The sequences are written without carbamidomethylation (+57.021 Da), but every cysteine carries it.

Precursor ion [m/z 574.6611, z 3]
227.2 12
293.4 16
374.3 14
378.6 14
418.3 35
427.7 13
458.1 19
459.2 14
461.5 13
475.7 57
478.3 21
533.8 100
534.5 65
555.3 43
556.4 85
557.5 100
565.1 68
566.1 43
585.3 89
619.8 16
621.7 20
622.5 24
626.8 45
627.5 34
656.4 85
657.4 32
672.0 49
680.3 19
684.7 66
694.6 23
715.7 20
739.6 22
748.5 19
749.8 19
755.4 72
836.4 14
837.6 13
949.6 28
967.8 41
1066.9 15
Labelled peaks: 227.2 (b2), 293.4 (y5++), 378.6 (y7++), 427.7 (b8++), 533.8 (b10++), 585.3 (y5), 656.4 (y6), 657.4 (y6 M+1), 748.5 (y14++), 755.4 (y7), 949.6 (b9-H2O), 967.8 (b9), 1066.9 (b10)
First choice: LIIQIDGTIVAPDEPK, 90%
Modifications: none; Formula: C78H132N18O25; Bond coverage: 5 of 15; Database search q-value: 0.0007; Observed mass: 1720.961 Da; Residues whose order the peaks leave open: I3-T8, P12-K16

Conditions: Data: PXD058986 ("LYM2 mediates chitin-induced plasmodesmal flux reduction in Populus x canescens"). The sample comes from Populus tremula x Populus alba. Recorded for this sample: strain: INRA 717-1B4; material: leaf; extract: chitin bead affinity pull-down, SDS-PAGE gel slice in-gel tryptic digest. For digestion, trypsin was used. What were the spectra measured on? LTQ Orbitrap Velos. Fragment m/z values are accurate only to about 0.5.